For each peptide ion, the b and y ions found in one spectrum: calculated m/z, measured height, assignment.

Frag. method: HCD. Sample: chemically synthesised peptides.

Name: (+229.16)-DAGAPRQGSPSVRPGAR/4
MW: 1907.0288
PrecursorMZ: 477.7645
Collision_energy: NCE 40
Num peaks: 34
175.119 53 y1
200.619 12 y4 2+
246.156 2 y2
303.178 13 y3
328.204 3 y6 2+
345.197 25 b1
371.720 3 y7 2+
399.227 15 b6 2+
400.230 100 y4
416.234 15 b2
420.246 16 y8 2+
423.237 6 y12 3+
455.588 5 y13 3+
463.256 9 b7 2+
463.762 7 y9 2+
473.256 69 b3
479.267 5 y14 3+
491.767 15 b8 2+
492.273 31 y10 2+
498.275 11 y15 3+
503.609 6 b13 3+
521.954 42 y16 3+
535.283 48 b9 2+
544.293 63 b4
554.967 5 b15 3+
556.302 31 y11 2+
578.646 5 b16 3+
583.809 4 b10 2+
627.325 36 b11 2+
641.346 3 b5
676.860 7 b12 2+
746.908 5 y15 2+
782.427 3 y16 2+
797.447 5 b6

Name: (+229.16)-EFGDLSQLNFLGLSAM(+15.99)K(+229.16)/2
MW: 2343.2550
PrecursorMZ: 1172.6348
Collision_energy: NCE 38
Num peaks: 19
359.213 41 b1
376.276 34 y1
506.281 17 b2
523.311 6 y2
563.303 9 b3
594.348 5 y3
678.330 100 b4
681.380 6 y4
791.414 27 b5
851.486 9 y6
878.446 24 b6
1006.504 35 b7
1119.588 18 b8
1225.681 5 y9
1233.631 23 b9
1380.700 14 b10
1493.784 8 b11
1550.805 6 b12
1663.889 3 b13

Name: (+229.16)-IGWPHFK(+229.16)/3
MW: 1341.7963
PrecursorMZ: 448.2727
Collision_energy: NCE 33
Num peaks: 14
330.705 18 y3 2+
343.254 4 b1
376.276 40 y1
379.232 20 y4 2+
400.276 27 b2
410.737 19 b5 2+
484.271 2 b6 2+
500.782 1 y6 2+
523.344 100 y2
586.355 85 b3
660.403 22 y3
683.408 2 b4
757.456 6 y4
820.467 1 b5

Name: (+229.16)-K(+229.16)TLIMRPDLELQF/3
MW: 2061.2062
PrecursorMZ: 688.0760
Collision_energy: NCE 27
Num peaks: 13
166.086 60 y1
294.145 40 y2
294.218 15 b1 2+
344.742 15 b2 2+
401.284 30 b3 2+
407.229 10 y3
457.826 20 b4 2+
601.396 15 b6 2+
707.436 30 b8 2+
763.978 10 b9 2+
828.500 70 b10 2+
885.042 100 b11 2+
949.071 55 b12 2+

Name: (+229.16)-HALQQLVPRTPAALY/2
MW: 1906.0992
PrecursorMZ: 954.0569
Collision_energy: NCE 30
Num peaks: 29
182.081 2 y1
295.165 3 y2
367.229 100 b1
438.266 82 b2
510.314 4 b7 2+
534.292 13 y5
551.350 52 b3
635.340 3 y6
636.891 17 b9 2+
679.409 36 b4
687.414 14 b10 2+
735.941 1 b11 2+
771.459 19 b12 2+
791.441 5 y7
806.978 49 b13 2+
807.467 60 b5
863.520 50 b14 2+
888.494 94 y8
920.552 44 b6
987.562 23 y9
1019.620 76 b7
1100.646 15 y10
1228.705 15 y11
1272.774 2 b9
1356.763 16 y12
1373.822 1 b10
1469.848 16 y13
1540.885 18 y14
1541.911 12 b12

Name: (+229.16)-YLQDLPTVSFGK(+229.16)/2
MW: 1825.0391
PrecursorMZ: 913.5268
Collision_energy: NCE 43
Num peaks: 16
376.276 19 y1
393.234 86 b1
433.297 32 y2
506.318 34 b2
580.366 17 y3
634.376 18 b3
667.398 26 y4
749.403 100 b4
766.466 7 y5
862.487 14 b5
867.514 3 y6
959.540 2 b6
964.567 20 y7
1060.588 3 b7
1077.651 4 y8
1192.677 1 y9

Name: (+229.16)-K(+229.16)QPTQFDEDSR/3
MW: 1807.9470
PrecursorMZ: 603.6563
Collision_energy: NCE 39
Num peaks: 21
175.119 7 y1
262.151 100 y2
294.218 7 b1 2+
358.247 16 b2 2+
377.178 4 y3
406.773 2 b3 2+
457.297 9 b4 2+
506.221 10 y4
521.326 14 b5 2+
587.428 5 b1
594.861 4 b6 2+
621.247 2 y5
652.374 23 b7 2+
715.487 4 b2
716.895 6 b8 2+
768.316 3 y6
774.409 42 b9 2+
817.925 4 b10 2+
896.374 2 y7
997.422 1 y8
1094.475 5 y9

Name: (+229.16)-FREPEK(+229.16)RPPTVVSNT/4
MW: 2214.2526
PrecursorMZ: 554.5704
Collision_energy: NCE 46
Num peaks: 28
120.066 100 y1
234.108 5 y2
267.173 50 b2 2+
331.695 37 b3 2+
377.239 19 b1
380.221 11 b4 2+
415.917 10 b6 3+
443.268 31 y10 3+
444.742 16 b5 2+
467.950 7 b7 3+
500.301 7 b8 3+
532.652 11 b9 3+
533.340 19 b2
566.335 42 b10 3+
599.358 43 b11 3+
623.371 52 b6 2+
632.380 22 b12 3+
661.391 10 b13 3+
662.382 18 b3
664.398 5 y10 2+
699.405 9 b14 3+
701.422 8 b7 2+
777.446 5 y12 2+
798.475 11 b9 2+
848.999 9 b10 2+
888.478 13 b5
898.533 5 b11 2+
970.532 8 y9